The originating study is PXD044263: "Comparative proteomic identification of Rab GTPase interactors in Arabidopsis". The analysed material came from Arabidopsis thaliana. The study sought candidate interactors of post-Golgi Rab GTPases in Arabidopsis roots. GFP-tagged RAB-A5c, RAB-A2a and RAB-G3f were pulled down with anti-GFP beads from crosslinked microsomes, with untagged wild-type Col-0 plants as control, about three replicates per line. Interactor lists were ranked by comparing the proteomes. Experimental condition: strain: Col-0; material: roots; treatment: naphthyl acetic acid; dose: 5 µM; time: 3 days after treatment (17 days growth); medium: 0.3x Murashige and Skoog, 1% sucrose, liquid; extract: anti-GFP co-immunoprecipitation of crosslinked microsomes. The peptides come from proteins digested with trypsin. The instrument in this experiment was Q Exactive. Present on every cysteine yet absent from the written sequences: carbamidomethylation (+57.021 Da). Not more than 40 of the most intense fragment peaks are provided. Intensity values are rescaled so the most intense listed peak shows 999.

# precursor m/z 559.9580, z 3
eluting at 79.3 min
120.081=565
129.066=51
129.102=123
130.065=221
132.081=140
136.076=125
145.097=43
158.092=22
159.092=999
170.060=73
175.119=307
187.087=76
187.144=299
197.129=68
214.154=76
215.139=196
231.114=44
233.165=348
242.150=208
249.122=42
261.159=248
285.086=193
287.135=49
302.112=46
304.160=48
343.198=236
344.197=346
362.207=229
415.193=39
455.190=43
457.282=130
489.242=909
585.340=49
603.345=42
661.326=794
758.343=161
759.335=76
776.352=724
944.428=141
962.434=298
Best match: LFTLQIWDTAGQER
Probability correct: 0.75
Other candidates: IFTLQIWDTAGQER (0.25)
Precursor neutral mass: 1676.852 Da
Identified fragments under the best match: 120.081 -> imm F, 129.066 -> int. AG, 158.092 -> y1-17, 159.092 -> imm W, 175.119 -> y1, 187.144 -> int. TL-28, 197.129 -> int. TL-18, 214.154 -> int. LQ-28, 215.139 -> int. TL, 231.114 -> int. FT-18, 233.165 -> a2, 242.150 -> int. LQ, 249.122 -> int. FT, 261.159 -> b2, 287.135 -> y2-17, 302.112 -> int. WD, 304.160 -> y2, 343.198 -> int. TLQ, 344.197 -> b3-18, 362.207 -> b3, 415.193 -> y3-17, 457.282 -> b4-18, 489.242 -> y4, 585.340 -> b5-18, 603.345 -> b5, 661.326 -> y6, 758.343 -> y7-18, 776.352 -> y7, 944.428 -> y8-18, 962.434 -> y8